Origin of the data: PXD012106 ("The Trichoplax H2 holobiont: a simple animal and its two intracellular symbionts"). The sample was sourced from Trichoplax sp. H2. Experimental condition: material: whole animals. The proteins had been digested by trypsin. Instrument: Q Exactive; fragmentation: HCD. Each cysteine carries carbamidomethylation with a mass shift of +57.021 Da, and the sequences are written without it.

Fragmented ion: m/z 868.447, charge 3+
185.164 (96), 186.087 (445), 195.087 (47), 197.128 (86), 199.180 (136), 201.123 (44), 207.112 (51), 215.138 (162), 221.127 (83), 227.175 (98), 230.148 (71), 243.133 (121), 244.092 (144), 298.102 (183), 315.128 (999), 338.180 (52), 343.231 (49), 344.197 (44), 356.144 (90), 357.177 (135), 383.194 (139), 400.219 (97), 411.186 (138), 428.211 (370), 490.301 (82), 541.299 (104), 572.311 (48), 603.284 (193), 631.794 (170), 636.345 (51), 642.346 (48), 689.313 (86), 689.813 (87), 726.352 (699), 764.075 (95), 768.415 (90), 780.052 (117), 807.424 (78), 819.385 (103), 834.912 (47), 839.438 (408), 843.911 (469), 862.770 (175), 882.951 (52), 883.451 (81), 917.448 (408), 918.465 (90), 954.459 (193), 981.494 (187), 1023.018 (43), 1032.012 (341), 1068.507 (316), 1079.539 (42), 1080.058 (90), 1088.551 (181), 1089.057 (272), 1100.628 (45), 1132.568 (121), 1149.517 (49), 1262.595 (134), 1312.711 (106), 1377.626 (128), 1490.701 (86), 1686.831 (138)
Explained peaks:
b2	186.087
int. GH	195.087
int. PV	197.128
int. IL-CO	199.180
int. LT	215.138
int. IL	227.175
int. TK	230.148
int. EI	243.133
int. NE	244.092
b3-NH3	298.102
b3	315.128
y2	338.180
int. LTK	343.231
int. FPV	344.197
int. NEI	357.177
a4	400.219
b4-NH3	411.186
b4	428.211
int. LTKF	490.301
b5	541.299
y9 2+	603.284
y10 2+	631.794
b6	642.346
y11 2+	689.313
y11 2+ M+1	689.813
y5	726.352
b14 2+	768.415
y14-H2O 2+	834.912
y6	839.438
y14 2+	843.911
parent-NH3 3+	862.770
b16 2+	882.951
b16 2+ M+1	883.451
y15 2+	917.448
y7	954.459
y16 2+	981.494
y17-H2O 2+	1023.018
y17 2+	1032.012
y8	1068.507
y18-H2O 2+	1079.539
y18-NH3 2+	1080.058
y18 2+	1088.551
y18 2+ M+1	1089.057
y10	1262.595
y11	1377.626
y12	1490.701
y14	1686.831
Suggested sequence: ANEILTKFPVIDGHNDLPYQYR (99%)
PTMs: none | Intensity explained: 86% | Bonds covered: 16 of 21 | Precursor neutral mass: 2602.319 Da